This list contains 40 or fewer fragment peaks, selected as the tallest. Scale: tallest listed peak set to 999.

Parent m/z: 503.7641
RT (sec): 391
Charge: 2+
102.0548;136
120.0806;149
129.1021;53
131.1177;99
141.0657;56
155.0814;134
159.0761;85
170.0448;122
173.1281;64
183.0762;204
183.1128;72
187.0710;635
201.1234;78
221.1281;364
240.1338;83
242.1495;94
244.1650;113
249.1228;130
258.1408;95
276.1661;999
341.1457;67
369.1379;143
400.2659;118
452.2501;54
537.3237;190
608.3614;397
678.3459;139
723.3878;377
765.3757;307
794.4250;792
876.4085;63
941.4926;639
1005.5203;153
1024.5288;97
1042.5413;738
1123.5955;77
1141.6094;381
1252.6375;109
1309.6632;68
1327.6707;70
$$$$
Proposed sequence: LQSPESFAK (0.90)
Monoisotopic mass: 1005.5131 Da | Bond coverage: 3 of 8 | Order not shown by the fragments: L1-Q2, P4-E5, S6-K9
Marked peaks: 452.2501 -> y4, 678.3459 -> y6, 765.3757 -> y7, 242.1495 -> b2, 129.1021 -> y1-H2O, 201.1234 -> y2-NH3, 876.4085 -> y8-NH3, 102.0548 -> E immonium, 120.0806 -> F immonium

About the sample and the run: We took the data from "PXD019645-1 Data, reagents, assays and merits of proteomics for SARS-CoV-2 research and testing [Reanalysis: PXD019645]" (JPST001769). The proteins were cleaved with trypsin. The instrument in this experiment was Orbitrap Fusion Lumos.